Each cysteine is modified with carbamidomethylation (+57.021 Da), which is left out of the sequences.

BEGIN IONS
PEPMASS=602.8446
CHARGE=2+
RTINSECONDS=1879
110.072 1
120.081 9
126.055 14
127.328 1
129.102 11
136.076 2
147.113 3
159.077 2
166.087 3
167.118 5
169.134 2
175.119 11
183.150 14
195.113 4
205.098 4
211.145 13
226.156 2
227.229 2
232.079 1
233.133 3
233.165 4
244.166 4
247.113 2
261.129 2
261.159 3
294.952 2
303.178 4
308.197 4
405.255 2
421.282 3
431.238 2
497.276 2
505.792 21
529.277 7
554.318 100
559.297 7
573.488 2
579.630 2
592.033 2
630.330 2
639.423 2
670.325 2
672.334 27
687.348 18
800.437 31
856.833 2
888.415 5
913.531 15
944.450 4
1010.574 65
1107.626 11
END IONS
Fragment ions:
  175.12 y1
  303.18 y2
  431.24 y3
  559.30 y4
  687.35 y5
  800.44 y6
  913.53 y7
  1010.57 y8
  505.79 y8 2+
  1107.63 y9
  554.32 y9 2+
  195.11 b2
  405.26 b4
  670.33 y5-NH3
  497.28 y8-NH3 2+
  167.12 a2
  183.15 internal PL-CO
  211.15 internal PL
  308.20 internal PPL
  421.28 internal PPLL
Peptide matches:
1) PPPLLQQQQR (confidence 0.99)
PTMs: none
Elemental formula: C53H89N17O15
Theoretical neutral mass: 1203.6724 Da
Precursor error: +1.9 ppm
Intensity explained: 71%
Cleavages seen: 9 of 9
Protein match: CUGBP Elav-like family member 5 (CELF5, Q8N6W0)
Position in protein: 385-394
Taxon: Homo sapiens
Order not fixed by the main ion series: none

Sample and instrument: The sample comes from Homo sapiens. Fragmentation technique: HCD.